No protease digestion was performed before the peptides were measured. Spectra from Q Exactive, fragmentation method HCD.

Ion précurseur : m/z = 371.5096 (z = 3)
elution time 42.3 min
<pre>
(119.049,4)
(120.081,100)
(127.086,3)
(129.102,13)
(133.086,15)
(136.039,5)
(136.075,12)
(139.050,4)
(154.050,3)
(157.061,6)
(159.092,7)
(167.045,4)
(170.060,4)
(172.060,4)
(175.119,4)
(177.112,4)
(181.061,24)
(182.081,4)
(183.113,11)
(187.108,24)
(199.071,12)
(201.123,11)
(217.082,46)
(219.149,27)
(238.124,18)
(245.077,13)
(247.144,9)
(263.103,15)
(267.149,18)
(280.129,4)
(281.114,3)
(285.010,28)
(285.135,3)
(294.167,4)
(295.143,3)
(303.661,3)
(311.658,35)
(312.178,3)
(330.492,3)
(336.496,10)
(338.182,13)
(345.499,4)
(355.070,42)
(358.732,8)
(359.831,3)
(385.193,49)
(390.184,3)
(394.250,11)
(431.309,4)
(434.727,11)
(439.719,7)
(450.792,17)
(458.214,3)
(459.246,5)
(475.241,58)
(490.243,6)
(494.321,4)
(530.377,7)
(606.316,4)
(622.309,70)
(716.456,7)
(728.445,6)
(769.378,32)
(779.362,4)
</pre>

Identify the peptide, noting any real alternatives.
DEVFFHRY, 99%

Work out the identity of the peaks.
[(120.081, "imm(F)"), (136.075, "imm(Y)"), (182.081, "y1"), (217.082, "a2"), (219.149, "internal-VF-CO"), (238.124, "y3^2+"), (245.077, "b2"), (247.144, "internal-VF"), (267.149, "internal-FF-CO"), (285.135, "internal-FH"), (294.167, "internal-HR"), (295.143, "internal-FF"), (311.658, "y4^2+"), (338.182, "y2"), (385.193, "y5^2+"), (434.727, "y6^2+"), (458.214, "y3-NH3"), (475.241, "y3"), (490.243, "y7-H2O^2+"), (622.309, "y4"), (769.378, "y5")]

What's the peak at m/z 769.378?
The signal at m/z 769.378 is annotated y5: the last 5 residues (FFHRY), charge 1+.